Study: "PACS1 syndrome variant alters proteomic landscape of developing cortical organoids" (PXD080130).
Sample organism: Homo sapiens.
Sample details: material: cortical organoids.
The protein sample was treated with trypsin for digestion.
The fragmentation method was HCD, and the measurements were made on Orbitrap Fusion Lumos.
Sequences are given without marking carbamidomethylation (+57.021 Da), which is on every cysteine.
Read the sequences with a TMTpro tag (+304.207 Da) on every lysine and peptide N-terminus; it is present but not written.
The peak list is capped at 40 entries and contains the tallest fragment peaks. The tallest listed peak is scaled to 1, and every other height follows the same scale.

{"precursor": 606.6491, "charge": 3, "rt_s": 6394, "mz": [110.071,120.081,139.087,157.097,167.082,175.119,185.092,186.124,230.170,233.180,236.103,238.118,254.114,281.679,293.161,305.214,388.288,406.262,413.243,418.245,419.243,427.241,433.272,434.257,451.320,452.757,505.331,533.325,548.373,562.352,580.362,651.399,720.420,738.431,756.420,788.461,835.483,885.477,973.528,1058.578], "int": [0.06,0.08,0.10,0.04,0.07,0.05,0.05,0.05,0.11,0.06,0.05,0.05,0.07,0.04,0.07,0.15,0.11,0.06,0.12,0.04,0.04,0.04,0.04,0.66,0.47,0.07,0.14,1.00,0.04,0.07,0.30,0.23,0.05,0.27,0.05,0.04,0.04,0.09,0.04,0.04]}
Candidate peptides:
1. EVPWS[+79.9663]PSAEK, probability 0.99
PTMs: phosphorylation on S5 | Monoisotopic mass: 1816.9258 Da | Matched intensity: 75% | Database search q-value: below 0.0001 | Protein's organism: Homo sapiens | Residues whose order the peaks leave open: P3-S5
Fragment matches: int PS-CO = 157.097, int PS-H2O = 167.082, int PS = 185.092, y2-H2O++ = 281.679, whole tag = 305.214, a1 = 406.262, y5++ = 418.245, b1 = 434.257, y1 = 451.320, y6-H3PO4++ = 452.757, a2 = 505.331, b2 = 533.325, y2-H2O = 562.352, y2 = 580.362, y3 = 651.399, y4-H2O = 720.420, y4 = 738.431, y5 = 835.483, b5-H3PO4 = 885.477